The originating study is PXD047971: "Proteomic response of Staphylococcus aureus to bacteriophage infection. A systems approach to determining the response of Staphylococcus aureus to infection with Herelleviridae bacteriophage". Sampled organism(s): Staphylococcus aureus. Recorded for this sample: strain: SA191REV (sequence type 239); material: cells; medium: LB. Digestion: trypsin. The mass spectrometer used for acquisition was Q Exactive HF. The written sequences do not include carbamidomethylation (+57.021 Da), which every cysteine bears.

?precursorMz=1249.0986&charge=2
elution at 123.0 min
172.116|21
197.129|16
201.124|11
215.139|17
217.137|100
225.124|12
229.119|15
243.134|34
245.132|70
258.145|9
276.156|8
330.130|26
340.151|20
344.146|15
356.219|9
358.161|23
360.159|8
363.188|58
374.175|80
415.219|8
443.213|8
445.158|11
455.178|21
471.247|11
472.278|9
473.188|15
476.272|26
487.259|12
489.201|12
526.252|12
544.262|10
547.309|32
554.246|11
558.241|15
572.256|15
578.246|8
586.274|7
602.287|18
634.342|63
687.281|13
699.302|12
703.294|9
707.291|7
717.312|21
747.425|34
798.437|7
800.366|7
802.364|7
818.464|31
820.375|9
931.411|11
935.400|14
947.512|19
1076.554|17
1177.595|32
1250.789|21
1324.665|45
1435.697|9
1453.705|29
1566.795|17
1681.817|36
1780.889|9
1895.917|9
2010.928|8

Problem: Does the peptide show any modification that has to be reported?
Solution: No, there is none to report.

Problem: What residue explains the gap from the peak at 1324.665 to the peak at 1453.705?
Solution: For a gap of 129.040, the match is glutamate (E), with residue mass 129.043.

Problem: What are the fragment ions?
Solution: 276.156 = y2, 363.188 = y3, 476.272 = y4, 547.309 = y5, 634.342 = y6, 747.425 = y7, 818.464 = y8, 947.512 = y9, 1076.554 = y10, 1177.595 = y11, 1324.665 = y12, 1453.705 = y13, 1566.795 = y14, 1681.817 = y15, 1780.889 = y16, 1895.917 = y17, 2010.928 = y18, 245.132 = b2, 374.175 = b3, 487.259 = b4, 602.287 = b5, 717.312 = b6, 931.411 = b8, 258.145 = y2-H2O, 1435.697 = y13-H2O, 699.302 = b6-H2O, 217.137 = a2, 201.124 = int. LS, 215.139 = int. LE-CO, 225.124 = int. LE-H2O, 229.119 = int. LD, 243.134 = int. LE, 330.130 = int. DDV, 340.151 = int. ELD-H2O, 344.146 = int. LDD, 356.219 = int. LEL, 358.161 = int. ELD, 443.213 = int. LDDV, 445.158 = int. DDVD, 471.247 = int. LELD, 473.188 = int. ELDD

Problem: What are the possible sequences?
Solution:
1. MLELDDVDLEFTEEALSAISEK 0.99